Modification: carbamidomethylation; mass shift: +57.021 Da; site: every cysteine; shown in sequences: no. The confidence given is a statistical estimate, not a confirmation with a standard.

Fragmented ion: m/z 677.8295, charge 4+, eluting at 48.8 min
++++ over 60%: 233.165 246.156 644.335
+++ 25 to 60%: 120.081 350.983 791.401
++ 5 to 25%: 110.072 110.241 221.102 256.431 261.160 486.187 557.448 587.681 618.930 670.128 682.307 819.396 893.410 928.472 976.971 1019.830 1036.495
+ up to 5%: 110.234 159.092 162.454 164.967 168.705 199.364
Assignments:
H immonium: 110.072
F immonium: 120.081
W immonium: 159.092
a2: 233.165
y2: 246.156
b2: 261.160
y6: 644.335
int. PNWHF: 682.307
y7: 791.401
y14 2+: 819.396
y8: 928.472
y17 2+: 976.971
y18-H2O 2+: 1036.495
Top candidate: IFTEQHPAFPQSPNWHFPVSDAR
How sure: highly likely
Mods: none; Chemical formula: C126H174N34O34; Calculated mass: 2707.2932 Da; Mass error: -1.6 ppm; Backbone bonds with an ion: 7 of 22; Protein match: Homeobox protein MOX-1 (MEOX1, P50221); Position in protein: 80-102; Protein's organism: Homo sapiens; Precursor neutral mass: 2707.289 Da; Order not shown by the fragments: I1-F2, T3-H6, P7-F9, P10-W15, P18-D21, A22-R23

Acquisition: The material is from Homo sapiens. The data were collected using HCD fragmentation.